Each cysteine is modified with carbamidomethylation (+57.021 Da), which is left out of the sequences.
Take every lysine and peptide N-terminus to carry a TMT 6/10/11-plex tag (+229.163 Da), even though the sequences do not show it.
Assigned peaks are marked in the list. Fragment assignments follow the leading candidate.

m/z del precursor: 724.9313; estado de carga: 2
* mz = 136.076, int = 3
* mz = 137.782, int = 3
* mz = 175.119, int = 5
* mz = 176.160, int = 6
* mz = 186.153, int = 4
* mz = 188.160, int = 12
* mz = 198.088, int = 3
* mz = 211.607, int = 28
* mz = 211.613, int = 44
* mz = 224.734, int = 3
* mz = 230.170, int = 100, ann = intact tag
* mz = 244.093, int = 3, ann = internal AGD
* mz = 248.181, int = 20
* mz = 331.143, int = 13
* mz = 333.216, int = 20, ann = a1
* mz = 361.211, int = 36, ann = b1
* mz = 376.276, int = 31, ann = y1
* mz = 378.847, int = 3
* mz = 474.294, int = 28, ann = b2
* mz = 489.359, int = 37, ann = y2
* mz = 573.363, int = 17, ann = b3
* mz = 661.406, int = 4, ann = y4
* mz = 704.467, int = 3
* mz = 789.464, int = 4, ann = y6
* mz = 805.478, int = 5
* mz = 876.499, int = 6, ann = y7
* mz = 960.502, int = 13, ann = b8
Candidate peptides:
1. MLVSGAGDIK (99%)
Monoisotopic mass: 1447.8474 Da
Order not fixed by the main ion series: G5-A6, G7-D8

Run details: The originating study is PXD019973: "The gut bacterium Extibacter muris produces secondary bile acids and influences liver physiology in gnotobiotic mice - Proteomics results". The sample was sourced from Mus musculus. Conditions of this sample: material: liver. Digested with trypsin. Instrument used: Q Exactive HF.